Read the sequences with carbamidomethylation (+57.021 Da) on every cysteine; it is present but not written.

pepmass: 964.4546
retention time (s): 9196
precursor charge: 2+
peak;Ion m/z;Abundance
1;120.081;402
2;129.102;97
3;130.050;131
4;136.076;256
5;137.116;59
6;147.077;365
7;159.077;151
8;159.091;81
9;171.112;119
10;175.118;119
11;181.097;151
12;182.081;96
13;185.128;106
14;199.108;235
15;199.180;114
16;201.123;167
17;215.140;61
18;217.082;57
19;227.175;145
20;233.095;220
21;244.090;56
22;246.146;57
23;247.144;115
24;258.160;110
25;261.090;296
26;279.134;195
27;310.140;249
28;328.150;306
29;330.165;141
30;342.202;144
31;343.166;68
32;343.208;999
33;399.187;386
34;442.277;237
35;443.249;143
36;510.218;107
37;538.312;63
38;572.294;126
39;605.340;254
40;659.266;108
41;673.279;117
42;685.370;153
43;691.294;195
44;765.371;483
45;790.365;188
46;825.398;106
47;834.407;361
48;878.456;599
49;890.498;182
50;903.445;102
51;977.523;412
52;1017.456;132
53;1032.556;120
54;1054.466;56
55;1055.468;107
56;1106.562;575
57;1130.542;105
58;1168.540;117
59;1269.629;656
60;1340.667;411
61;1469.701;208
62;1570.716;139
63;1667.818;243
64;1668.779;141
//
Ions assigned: 136.076 -> immonium Y, 171.112 -> int PT-CO, 175.118 -> y1, 181.097 -> int PT-H2O, 199.108 -> int PT, 233.095 -> a2, 261.090 -> b2, 310.140 -> int EPT-H2O, 328.150 -> int EPT, 342.202 -> int EVL, 343.208 -> y3, 399.187 -> int PTEA, 442.277 -> y4, 605.340 -> y5, 659.266 -> b6, 691.294 -> int PTEAYE, 765.371 -> y6, 825.398 -> y14-H2O^2+, 834.407 -> y14^2+, 878.456 -> y7, 977.523 -> y8, 1106.562 -> y9, 1269.629 -> y10, 1340.667 -> y11, 1469.701 -> y12, 1667.818 -> y14
Suggested sequence: MEPTEAYEVLCYVPAR (firm)
Monoisotopic mass: 1926.8856 Da; Mass error: +4.7 ppm; Matched intensity: 63%; Bond coverage: 12 of 15; Protein match: Coatomer subunit gamma-1 (COPG1, Q9Y678); Protein positions: 681-696; Taxon: Homo sapiens; Neutral mass: 1926.895 Da; Residues whose order the peaks leave open: M1-E2, P3-T4, P14-A15

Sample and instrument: Organism of origin: Homo sapiens. Fragmentation method: HCD.